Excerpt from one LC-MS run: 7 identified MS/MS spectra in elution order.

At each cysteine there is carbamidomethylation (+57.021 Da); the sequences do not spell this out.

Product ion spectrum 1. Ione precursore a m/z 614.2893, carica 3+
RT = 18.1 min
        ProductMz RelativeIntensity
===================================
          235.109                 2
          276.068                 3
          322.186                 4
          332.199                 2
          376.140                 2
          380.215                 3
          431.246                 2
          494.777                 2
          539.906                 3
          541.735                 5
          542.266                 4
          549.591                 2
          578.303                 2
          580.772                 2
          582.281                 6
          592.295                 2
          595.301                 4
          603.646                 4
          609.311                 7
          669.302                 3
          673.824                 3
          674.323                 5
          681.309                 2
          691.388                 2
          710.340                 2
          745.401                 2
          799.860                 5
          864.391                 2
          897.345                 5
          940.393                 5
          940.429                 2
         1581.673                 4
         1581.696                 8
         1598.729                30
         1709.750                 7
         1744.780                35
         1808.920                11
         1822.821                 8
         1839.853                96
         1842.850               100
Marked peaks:
- y8++, 580.772
- y4-NH3, 592.295
- y4, 609.311
- y10++, 673.824
- y10++ iso1, 674.323
- b6, 681.309
- y12++, 799.860
- y13++, 864.391
- y12-NH3, 1581.696
- y12, 1598.729
- y13-H2O, 1709.750
Peptide call: LEHDSVWNNHFTWR
Conf.: 90%

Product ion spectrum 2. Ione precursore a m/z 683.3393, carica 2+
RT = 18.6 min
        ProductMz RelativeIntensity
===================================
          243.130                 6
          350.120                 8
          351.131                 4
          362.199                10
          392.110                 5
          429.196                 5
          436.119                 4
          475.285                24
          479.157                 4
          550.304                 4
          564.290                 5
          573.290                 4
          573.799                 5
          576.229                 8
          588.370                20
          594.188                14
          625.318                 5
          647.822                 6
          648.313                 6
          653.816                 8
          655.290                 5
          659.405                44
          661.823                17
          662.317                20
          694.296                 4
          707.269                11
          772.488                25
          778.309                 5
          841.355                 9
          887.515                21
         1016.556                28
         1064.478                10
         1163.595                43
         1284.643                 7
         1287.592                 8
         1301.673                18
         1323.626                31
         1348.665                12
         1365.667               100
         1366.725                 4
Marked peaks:
- b3, 350.120
- y4, 362.199
- int M(+15.99)ED, 392.110
- int EDIA, 429.196
- y5, 475.285
- b4, 479.157
- y11-H2O++, 573.290
- y6, 588.370
- b5, 594.188
- y12++, 647.822
- y7, 659.405
- b6, 707.269
- y8, 772.488
- b7, 778.309
- y9, 887.515
- y10, 1016.556
- y11, 1163.595
- prec, 1365.667
Peptide call: AMM(+15.99)EDIAILTGGK
Conf.: 95%

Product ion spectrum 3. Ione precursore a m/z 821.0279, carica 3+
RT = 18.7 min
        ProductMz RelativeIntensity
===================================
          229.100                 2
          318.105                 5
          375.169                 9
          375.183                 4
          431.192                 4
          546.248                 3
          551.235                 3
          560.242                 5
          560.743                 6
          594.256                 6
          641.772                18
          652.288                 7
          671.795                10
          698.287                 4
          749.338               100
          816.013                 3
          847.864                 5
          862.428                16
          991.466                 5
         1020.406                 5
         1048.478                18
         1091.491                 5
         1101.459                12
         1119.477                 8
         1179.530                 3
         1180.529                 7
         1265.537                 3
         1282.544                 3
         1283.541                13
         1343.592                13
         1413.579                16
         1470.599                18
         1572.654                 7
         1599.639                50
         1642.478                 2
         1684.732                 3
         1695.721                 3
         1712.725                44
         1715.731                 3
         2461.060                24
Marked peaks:
- int PM, 229.100
- int MGEL, 431.192
- b10-H2O++, 551.235
- b10++, 560.242
- b10++ iso1, 560.743
- b11++, 641.772
- y5, 652.288
- y11++, 671.795
- b12-H2O++, 698.287
- y6, 749.338
- b15-H2O++, 847.864
- y7, 862.428
- y8, 991.466
- b9, 1020.406
- y9, 1048.478
- b10-H2O, 1101.459
- b10, 1119.477
- y10, 1179.530
- b11, 1282.544
- b12, 1413.579
- b13, 1470.599
- b14, 1599.639
- a15, 1684.732
- b15, 1712.725
- prec, 2461.060
Peptide call: SDNESKEETVYMGELPMMTNR
Conf.: 90%

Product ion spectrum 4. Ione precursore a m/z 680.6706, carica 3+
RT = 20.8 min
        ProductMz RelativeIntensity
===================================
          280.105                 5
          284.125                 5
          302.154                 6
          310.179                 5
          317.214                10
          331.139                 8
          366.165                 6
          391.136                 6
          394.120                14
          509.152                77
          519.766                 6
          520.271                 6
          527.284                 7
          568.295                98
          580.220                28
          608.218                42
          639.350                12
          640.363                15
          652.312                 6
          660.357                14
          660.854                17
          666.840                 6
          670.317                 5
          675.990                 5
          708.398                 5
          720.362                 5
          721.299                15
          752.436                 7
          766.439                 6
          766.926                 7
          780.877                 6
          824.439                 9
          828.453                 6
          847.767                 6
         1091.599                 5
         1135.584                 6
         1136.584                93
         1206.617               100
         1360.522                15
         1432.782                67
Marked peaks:
- int APD, 284.125
- b3, 394.120
- b4, 509.152
- y9++, 519.766
- y9++ iso1, 520.271
- y10++, 568.295
- a5, 580.220
- b5, 608.218
- y5, 639.350
- y12++, 660.357
- y12++ iso1, 660.854
- b6, 721.299
- y6, 752.436
- y14++, 766.439
- y10, 1135.584
- y11, 1206.617
- y13, 1432.782
Peptide call: DDYDVLIAPDGNILHVDR
Conf.: 99%

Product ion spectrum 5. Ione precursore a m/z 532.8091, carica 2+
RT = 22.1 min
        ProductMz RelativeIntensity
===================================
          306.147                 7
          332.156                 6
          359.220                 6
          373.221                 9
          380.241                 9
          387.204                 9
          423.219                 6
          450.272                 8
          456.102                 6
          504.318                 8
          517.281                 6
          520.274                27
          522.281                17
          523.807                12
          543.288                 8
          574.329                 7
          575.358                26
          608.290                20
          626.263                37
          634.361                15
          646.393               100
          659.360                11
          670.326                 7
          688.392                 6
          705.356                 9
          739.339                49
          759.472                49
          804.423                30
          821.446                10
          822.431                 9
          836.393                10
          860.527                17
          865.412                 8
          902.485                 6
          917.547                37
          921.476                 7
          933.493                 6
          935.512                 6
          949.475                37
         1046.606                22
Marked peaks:
- b3, 306.147
- y7++, 380.241
- int IAAM, 387.204
- y9-H2O++, 450.272
- y4, 504.318
- prec-H2O++, 523.807
- b6-H2O, 543.288
- y5, 575.358
- y6, 646.393
- y7, 759.472
- y8, 860.527
- y9, 917.547
Peptide call: FGTIAAMLIK
Conf.: 99%

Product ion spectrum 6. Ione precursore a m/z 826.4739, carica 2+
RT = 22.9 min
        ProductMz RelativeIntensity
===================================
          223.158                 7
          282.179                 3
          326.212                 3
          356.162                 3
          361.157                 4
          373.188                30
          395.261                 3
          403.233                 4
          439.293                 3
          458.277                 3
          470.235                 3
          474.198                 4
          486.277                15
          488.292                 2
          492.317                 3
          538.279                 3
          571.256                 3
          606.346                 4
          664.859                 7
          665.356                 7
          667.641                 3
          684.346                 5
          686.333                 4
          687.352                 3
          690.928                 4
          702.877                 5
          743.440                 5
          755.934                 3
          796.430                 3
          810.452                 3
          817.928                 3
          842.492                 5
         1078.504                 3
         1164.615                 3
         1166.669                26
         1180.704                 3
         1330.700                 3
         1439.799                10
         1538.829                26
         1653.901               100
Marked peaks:
- b3, 373.188
- a4, 458.277
- b4, 486.277
- y7, 743.440
- b7, 810.452
- y8, 842.492
- y11, 1166.669
- y13, 1439.799
Peptide call: LVCIPNIVEPAVLSK
Conf.: 90%

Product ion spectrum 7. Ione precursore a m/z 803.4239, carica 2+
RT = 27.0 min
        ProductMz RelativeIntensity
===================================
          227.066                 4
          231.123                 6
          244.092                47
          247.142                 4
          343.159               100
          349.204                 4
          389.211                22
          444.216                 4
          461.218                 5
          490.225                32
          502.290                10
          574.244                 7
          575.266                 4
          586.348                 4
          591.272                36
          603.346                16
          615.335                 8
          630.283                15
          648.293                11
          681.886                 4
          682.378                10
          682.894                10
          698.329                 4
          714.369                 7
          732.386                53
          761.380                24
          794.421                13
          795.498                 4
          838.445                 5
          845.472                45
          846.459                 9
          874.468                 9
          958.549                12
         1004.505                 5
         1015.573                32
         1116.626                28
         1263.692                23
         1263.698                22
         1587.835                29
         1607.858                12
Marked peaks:
- b2-NH3, 227.066
- b2, 244.092
- int VF, 247.142
- b3, 343.159
- y3, 389.211
- b4, 490.225
- y4, 502.290
- b5-NH3, 574.244
- b5, 591.272
- y5, 603.346
- b6-H2O, 630.283
- b6, 648.293
- y12++, 681.886
- y6-H2O, 714.369
- y6, 732.386
- b7, 761.380
- prec-H2O++, 794.421
- y7, 845.472
- b8, 874.468
- y8, 958.549
- y9, 1015.573
- y10, 1116.626
- y11, 1263.692
Peptide call: DQVFTGLLETIVDR
Conf.: 99%

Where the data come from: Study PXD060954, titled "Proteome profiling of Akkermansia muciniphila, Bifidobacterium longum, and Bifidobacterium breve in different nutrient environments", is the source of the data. Sample source (organism): Akkermansia muciniphila ATCC BAA-835. Cell pellets lysed in 8 M urea, reduced, FASP alkylation and trypsin digestion, C18 ZipTip desalting; nanoElute C18 (25 cm Aurora) separation on a timsTOF Pro in positive DDA-PASEF mode; spectral counting (NSAF) quantification. Sample conditions: strain: ATCC BAA-835; treatment: monoculture; medium: BHI base medium; material: cell pellet; time: 24 h. The digest was prepared with trypsin. Measurements were performed with timsTOF Pro as the instrument.